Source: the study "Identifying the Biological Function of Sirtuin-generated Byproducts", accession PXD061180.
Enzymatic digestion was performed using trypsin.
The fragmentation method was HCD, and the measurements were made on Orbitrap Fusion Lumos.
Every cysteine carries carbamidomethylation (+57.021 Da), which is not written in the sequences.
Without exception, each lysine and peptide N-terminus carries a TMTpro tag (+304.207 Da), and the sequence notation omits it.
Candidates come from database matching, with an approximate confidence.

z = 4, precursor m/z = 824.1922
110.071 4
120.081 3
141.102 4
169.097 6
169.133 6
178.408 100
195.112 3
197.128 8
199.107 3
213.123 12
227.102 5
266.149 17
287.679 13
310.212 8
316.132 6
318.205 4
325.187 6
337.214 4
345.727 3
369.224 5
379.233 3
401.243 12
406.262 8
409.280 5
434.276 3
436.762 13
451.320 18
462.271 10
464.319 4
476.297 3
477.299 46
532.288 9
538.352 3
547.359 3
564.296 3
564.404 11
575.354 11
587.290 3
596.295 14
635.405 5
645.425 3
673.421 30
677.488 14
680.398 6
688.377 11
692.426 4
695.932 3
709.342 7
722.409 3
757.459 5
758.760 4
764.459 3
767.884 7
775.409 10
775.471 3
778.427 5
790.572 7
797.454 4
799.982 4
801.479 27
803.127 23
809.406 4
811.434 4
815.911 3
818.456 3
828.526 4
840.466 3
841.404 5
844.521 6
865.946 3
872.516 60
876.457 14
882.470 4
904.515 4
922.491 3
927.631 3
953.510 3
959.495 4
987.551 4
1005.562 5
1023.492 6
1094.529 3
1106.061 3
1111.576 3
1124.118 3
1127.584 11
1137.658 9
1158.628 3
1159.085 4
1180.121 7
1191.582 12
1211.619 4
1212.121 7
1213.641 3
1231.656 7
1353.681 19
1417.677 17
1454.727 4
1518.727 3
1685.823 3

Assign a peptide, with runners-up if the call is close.
TAPVQAPPAPVIVTETPEPAM(+15.99)TSGVYRPP
Conf.: 99%

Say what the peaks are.
195.112,y2-H2O
213.123,y2
266.149,int(APP)
310.212,int(PVI)
316.132,int(PAM(+15.99))
325.187,int(PVQ)
369.224,y3
406.262,b1
409.280,int(PVIV)
462.271,int(PPAPV)
477.299,b2
532.288,y4
564.296,y11-CH4SO++
575.354,int(PPAPVI)
587.290,y11-H2O++
596.295,y11++
645.425,a4
673.421,b4
688.377,y6
709.342,y13++
775.409,y7
801.479,b5
844.521,a6
872.516,b6
876.457,y8
959.495,y9-CH4SO
1023.492,y9
1094.529,y10
1106.061,y21-NH3++
1127.584,y11-CH4SO
1137.658,b9
1191.582,y11
1211.619,y23++
1212.121,y23++ 13C
1353.681,y13-CH4SO
1417.677,y13
1454.727,y14-CH4SO
1518.727,y14